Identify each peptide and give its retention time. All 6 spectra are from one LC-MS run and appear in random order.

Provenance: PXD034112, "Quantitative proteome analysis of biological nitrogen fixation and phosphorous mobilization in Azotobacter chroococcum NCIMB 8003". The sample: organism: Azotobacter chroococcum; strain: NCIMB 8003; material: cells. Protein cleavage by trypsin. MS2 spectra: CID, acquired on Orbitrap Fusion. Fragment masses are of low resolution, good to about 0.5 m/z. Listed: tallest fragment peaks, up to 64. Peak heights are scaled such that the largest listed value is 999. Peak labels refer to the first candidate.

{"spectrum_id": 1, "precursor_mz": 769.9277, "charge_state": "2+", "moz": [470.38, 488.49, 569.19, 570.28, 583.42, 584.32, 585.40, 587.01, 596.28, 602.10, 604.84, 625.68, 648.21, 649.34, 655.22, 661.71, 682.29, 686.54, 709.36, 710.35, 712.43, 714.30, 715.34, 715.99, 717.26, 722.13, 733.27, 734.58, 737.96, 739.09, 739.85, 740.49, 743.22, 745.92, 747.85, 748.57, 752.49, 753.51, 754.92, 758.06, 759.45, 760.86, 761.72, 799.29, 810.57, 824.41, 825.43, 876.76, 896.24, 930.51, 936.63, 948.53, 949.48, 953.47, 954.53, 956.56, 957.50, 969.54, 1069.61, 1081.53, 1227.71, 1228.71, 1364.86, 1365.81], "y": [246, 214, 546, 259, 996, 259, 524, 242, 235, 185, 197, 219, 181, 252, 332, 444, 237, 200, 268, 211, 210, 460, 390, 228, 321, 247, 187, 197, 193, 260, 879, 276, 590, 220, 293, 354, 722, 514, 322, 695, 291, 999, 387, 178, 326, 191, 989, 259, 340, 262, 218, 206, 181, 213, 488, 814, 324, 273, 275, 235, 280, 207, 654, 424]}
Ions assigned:
y5: 583.42
y6 +E: 712.43
y7 +I: 825.43
y8 +E: 954.53
y9 +D: 1069.61
b4: 470.38
b5 +D: 585.40
b6 +E: 714.30
b8 +IE: 956.56
b11 +ATV: 1227.71
b12 +H: 1364.86
parent-H2O²⁺: 760.86
y5+i: 584.32
b8+i: 957.50
b11+i: 1228.71
b12+i: 1365.81
Plausible peptides:
1. SLLRDEIEATVHR	firm
Recorded at 46.8 min

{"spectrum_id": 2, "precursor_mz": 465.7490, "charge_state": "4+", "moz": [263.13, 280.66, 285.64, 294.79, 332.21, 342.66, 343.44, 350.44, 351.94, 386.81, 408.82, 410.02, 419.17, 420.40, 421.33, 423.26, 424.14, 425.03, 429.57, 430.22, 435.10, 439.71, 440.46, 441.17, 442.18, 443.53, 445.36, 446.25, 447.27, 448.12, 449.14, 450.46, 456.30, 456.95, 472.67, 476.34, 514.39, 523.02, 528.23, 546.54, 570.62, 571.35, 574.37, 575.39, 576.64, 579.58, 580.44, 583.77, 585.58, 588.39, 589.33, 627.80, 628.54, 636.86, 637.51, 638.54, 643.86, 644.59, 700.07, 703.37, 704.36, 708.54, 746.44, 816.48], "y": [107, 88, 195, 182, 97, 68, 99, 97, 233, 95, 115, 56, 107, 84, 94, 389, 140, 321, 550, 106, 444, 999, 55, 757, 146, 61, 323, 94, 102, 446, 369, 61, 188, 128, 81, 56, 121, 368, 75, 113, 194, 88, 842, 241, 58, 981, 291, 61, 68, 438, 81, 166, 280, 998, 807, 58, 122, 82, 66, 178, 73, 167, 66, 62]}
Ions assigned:
y3 +NAK: 332.21
y4 +L: 445.36
y5 +E: 574.37
y9²⁺: 523.02
y10²⁺ +L: 579.58
y11²⁺ +D: 636.86
y11³⁺: 425.03
b4: 441.17
b5 +F: 588.39
b5²⁺: 294.79
b6 +D: 703.37
b7 +L: 816.48
b11²⁺: 643.86
b12²⁺ +E: 708.54
b4-H2O: 423.26
b8²⁺ or b12³⁺: 472.67
b4-H2O+i: 424.14
b4+i: 442.18
y4+i: 446.25
y5+i: 575.39
b5+i: 589.33
b6+i: 704.36
Plausible peptides:
1. HDTSFDLKTLQELNAK	firm
Recorded at 52.9 min

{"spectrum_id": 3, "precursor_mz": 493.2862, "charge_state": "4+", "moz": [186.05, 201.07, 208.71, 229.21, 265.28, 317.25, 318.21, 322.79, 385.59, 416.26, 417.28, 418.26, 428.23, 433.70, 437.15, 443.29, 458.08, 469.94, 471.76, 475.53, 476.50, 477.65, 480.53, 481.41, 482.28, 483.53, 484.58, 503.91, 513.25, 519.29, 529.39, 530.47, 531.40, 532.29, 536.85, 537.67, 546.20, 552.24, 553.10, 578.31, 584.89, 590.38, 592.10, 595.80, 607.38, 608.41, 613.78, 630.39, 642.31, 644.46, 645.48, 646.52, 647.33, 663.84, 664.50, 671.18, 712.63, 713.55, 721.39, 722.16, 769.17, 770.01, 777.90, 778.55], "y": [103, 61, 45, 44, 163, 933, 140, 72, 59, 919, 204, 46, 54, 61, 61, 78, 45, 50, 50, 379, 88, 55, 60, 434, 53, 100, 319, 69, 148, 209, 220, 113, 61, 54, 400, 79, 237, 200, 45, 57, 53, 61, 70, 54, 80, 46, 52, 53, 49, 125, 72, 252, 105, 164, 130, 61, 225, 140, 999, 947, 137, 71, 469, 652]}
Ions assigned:
y3 +GKI: 317.25
y4 +V: 416.26
y5 +L: 529.39
y5²⁺: 265.28
y6 +D: 644.46
y11²⁺: 592.10
y13²⁺ +GT: 671.18
b5: 630.39
b11²⁺: 607.38
b12²⁺ +L: 663.84
b13²⁺ +D: 721.39
b13³⁺: 481.41
b14²⁺ +L: 777.90
b14³⁺: 519.29
b15³⁺ +V: 552.24
b13-H2O²⁺: 712.63
b14-H2O²⁺: 769.17
y4+i: 417.28
Plausible peptides:
1. WKEGEGTLKPSLDLVGKI	firm
Recorded at 56.8 min

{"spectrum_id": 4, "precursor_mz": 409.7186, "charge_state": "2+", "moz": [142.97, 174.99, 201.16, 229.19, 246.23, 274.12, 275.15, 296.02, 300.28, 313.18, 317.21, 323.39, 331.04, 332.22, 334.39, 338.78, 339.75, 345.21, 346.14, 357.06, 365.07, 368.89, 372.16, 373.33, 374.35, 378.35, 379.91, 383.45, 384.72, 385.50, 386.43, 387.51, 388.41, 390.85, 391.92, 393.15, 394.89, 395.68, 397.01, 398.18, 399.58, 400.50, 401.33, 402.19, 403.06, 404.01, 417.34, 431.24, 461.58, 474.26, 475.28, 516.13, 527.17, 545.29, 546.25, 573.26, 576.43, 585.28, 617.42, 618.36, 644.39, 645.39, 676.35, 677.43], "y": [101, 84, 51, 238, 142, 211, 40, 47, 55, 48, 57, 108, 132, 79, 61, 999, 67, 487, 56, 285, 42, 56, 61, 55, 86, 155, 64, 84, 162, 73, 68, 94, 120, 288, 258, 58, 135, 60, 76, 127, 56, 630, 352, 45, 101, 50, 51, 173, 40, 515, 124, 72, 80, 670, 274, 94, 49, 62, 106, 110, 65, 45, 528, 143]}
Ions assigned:
y1 +R: 174.99
y4 +EVA: 474.26
y5 +A: 545.29
y6 +M: 676.35
y6²⁺: 338.78
y7²⁺ +A: 374.35
b2 +AA: 142.97
b3 +M: 274.12
b6 +AEV: 573.26
b7 +A: 644.39
a4: 317.21
y2 or a3: 246.23
y3 or b4: 345.21
parent-H2O²⁺: 400.50
y4+i: 475.28
y5+i: 546.25
y6+i: 677.43
Plausible peptides:
1. AAMAEVAR	firm
Recorded at 25.3 min

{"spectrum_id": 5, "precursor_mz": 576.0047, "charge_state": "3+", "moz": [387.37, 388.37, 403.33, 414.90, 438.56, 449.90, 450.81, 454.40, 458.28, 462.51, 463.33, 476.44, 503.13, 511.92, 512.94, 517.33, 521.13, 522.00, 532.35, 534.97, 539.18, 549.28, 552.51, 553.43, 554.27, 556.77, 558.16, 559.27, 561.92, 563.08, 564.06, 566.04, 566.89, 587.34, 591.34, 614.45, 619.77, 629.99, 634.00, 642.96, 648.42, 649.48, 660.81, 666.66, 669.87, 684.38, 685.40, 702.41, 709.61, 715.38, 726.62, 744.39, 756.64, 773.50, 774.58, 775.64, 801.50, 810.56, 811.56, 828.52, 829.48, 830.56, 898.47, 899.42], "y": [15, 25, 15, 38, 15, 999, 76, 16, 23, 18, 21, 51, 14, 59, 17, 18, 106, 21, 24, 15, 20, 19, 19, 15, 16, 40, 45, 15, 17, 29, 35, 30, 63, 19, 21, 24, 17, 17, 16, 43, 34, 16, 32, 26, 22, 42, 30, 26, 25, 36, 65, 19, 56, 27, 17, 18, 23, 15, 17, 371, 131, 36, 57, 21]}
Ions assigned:
y4: 388.37
y9: 801.50
y10 +P: 898.47
y10²⁺: 449.90
y13²⁺ +IGI: 591.34
b7: 715.38
b8 +I: 828.52
b14²⁺: 669.87
b8+i: 829.48
y10+i: 899.42
Plausible peptides:
1. TLSKDIGIPGGLGELGAK	firm
Recorded at 57.9 min

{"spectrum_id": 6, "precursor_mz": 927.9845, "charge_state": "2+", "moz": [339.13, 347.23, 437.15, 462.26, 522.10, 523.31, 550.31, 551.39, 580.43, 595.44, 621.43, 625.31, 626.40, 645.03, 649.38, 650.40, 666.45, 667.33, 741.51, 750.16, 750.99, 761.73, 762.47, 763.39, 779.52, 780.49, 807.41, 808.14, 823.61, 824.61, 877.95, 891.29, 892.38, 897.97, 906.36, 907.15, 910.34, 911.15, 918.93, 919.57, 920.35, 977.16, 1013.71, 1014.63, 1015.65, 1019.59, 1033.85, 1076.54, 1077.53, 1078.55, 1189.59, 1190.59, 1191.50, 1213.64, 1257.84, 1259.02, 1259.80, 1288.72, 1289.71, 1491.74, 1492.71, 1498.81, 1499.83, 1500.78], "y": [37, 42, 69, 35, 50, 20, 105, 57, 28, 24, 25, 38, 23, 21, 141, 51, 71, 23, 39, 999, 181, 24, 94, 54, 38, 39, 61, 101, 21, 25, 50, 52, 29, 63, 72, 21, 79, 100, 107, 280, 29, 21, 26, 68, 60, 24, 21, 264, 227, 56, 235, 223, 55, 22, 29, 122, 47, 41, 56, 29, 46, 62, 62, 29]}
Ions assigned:
y3 +TAR: 347.23
y4 +D: 462.26
y5 +Y: 625.31
y8 +QEH: 1019.59
y9 +G: 1076.54
y10 +I: 1189.59
y10²⁺: 595.44
y11 +V: 1288.72
y11²⁺: 645.03
y13 +PL: 1498.81
y13²⁺: 750.16
y14²⁺ +D: 807.41
b6: 666.45
b7 +I: 779.52
b3-H2O: 339.13
b5-NH3: 550.31
b6-NH3: 649.38
b11-NH3: 1213.64
b13-NH3: 1491.74
b7-NH3 or y6: 762.47
parent-H2O²⁺: 918.93
b6-NH3+i: 650.40
b6+i: 667.33
y9+i: 1077.53
y10+i: 1190.59
y13+i: 1499.83
Plausible peptides:
1. QLDPLVIGQEHYDTAR	firm
Recorded at 52.9 min